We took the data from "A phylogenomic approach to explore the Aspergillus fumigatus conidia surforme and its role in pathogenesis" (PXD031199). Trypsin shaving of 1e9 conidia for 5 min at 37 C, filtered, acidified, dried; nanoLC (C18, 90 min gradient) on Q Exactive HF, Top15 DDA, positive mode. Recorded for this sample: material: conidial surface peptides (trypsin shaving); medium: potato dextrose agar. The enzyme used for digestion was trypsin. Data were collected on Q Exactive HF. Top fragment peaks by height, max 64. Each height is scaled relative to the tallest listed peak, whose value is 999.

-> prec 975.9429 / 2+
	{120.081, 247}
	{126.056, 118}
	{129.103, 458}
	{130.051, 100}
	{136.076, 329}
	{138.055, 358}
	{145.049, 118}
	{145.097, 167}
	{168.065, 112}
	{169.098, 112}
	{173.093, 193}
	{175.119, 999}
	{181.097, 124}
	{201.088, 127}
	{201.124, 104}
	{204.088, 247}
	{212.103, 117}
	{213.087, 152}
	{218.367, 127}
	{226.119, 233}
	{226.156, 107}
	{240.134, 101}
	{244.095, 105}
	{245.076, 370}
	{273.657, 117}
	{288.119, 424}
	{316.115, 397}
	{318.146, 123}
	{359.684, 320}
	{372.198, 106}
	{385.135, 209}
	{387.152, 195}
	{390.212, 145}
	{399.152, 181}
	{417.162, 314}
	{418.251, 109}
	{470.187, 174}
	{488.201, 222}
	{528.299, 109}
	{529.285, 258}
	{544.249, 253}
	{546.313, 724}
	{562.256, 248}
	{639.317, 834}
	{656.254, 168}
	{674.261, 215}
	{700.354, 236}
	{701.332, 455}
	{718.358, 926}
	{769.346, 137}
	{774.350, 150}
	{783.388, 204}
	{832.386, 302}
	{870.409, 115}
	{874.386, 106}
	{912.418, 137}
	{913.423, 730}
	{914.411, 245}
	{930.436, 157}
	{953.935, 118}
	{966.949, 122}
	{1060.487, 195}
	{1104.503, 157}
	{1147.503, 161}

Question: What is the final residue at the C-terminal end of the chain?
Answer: The residue is arginine (R).

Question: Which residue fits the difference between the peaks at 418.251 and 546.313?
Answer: Delta = 128.062; match: glutamine (Q) (residue mass 128.059).

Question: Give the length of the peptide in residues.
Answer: 18 amino acid residues.

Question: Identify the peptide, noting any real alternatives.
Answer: {"TADEAADLSFPDGDQSRR": 0.99}

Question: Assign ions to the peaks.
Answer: 120.081 = Imm-F, 145.097 = a2, 173.093 = b2, 175.119 = y1, 201.088 = int. EA, 201.124 = int. LS, 213.087 = int. PD, 244.095 = int. DQ, 245.076 = int. DE, 288.119 = b3, 316.115 = int. ADE, 372.198 = int. QSR, 385.135 = int. PDGD, 387.152 = int. ADEA, 399.152 = b4-H2O, 417.162 = b4, 418.251 = y3, 470.187 = b5-H2O, 488.201 = b5, 528.299 = y4-H2O, 529.285 = y4-NH3, 546.313 = y4, 639.317 = y11^2, 656.254 = b7-H2O, 674.261 = b7, 700.354 = y6-H2O, 701.332 = y6-NH3, 718.358 = y6, 769.346 = b8-H2O, 832.386 = y15^2, 874.386 = b9, 912.418 = y8-H2O, 913.423 = y8-NH3, 930.436 = y8, 966.949 = precursor-H2O^2, 1060.487 = y9-NH3, 1147.503 = y10-NH3